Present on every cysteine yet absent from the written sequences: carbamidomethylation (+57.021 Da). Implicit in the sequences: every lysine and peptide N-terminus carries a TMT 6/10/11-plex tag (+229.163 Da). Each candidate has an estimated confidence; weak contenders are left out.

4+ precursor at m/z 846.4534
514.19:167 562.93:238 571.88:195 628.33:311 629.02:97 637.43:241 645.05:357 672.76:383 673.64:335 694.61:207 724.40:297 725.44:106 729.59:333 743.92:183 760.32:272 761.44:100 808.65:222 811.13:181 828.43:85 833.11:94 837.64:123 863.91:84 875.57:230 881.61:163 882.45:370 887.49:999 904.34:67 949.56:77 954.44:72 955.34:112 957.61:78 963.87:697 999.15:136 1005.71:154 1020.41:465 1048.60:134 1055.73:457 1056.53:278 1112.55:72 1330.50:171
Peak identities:
  514.19 y5
  645.05 y12++
  694.61 y13++
  724.40 y7
  725.44 y7 13C
  729.59 b12++
  743.92 y14++
  760.32 b5
  761.44 b5 13C
  808.65 y15++
  811.13 b13++
  875.57 b14-H2O++ or y24+++
  882.45 y16++
  904.34 y25+++
  954.44 y17-H2O++
  963.87 y17++
  1020.41 y18++
  1055.73 y19++
  1112.55 y20++
  1330.50 b22++
Candidates:
  ICGLSPTTTLAIYFEVVNQHNAPIPQGGR	0.90
PTMs: only the fixed ones; Elemental formula: C148[13C]4H241N40[15N]O44S; Bond coverage: 13 of 28; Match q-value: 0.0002; Measured neutral mass: 3381.784 Da; Order taken from the database: I1-L4, P6-T9, N18-A22, P23-I24, P25-R29

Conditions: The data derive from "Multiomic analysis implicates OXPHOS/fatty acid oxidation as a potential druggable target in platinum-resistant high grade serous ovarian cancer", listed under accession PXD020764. Biological source: Homo sapiens. Recorded for this sample: material: cells; health: high grade serous ovarian cancer; extract: acetyl-lysine peptide enrichment (acetylome); multiplexed conditions: cell line pairs (platinum-sensitive and resistant), carboplatin 8 h, 24 h or vehicle, plus bridge channel. Proteins were digested with trypsin. Data were collected with CID fragmentation on Orbitrap Fusion. Expect fragment mass errors of up to 0.5 m/z.